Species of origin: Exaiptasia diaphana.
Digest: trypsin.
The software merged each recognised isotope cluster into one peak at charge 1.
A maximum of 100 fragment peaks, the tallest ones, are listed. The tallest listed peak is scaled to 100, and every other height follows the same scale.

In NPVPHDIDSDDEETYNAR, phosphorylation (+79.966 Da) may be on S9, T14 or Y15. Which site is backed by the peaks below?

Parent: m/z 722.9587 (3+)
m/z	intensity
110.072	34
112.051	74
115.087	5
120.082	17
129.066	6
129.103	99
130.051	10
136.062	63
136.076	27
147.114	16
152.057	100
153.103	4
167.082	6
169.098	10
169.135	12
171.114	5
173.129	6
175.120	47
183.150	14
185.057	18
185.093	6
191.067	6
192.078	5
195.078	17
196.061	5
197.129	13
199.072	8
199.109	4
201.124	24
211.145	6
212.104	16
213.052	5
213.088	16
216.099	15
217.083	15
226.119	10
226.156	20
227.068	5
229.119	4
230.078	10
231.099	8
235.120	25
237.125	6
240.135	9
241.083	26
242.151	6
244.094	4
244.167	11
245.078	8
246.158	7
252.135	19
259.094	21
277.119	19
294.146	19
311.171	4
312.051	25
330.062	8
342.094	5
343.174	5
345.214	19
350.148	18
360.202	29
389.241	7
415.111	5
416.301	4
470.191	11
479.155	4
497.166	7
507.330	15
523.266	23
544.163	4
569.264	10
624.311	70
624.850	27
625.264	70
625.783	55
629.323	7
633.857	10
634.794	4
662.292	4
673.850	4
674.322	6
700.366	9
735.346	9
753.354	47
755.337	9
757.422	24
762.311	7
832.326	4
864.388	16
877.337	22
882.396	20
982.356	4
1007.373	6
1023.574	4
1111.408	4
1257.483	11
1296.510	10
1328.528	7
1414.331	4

Position of the modification: S9. Written out: NPVPHDIDS[Phospho]DDEETYNAR. On the basis of y5 at 624.311, y6 at 753.354 and y7 at 882.396, the site that fits is S9, not T14. There is a fit between y4 at 523.266, y5 at 624.311 and y6 at 753.354 and S9, and none between y4 at 523.266, y5 at 624.311 and y6 at 753.354 and Y15.

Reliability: confident
What each peak is: immonium H = 110.07; immonium Y = 136.08; y1 = 175.12; b2-NH3 = 195.08; b2 = 212.10; y2 = 246.16; b3-NH3 = 294.15; b3 = 311.17; y3-NH3 = 343.17; internal-PHD = 350.15; y3 = 360.20; y4 = 523.27; y5 = 624.31; y6-H2O = 735.35; y6 = 753.35; y7-H2O = 864.39; y7 = 882.40; y11-H3PO4 = 1296.51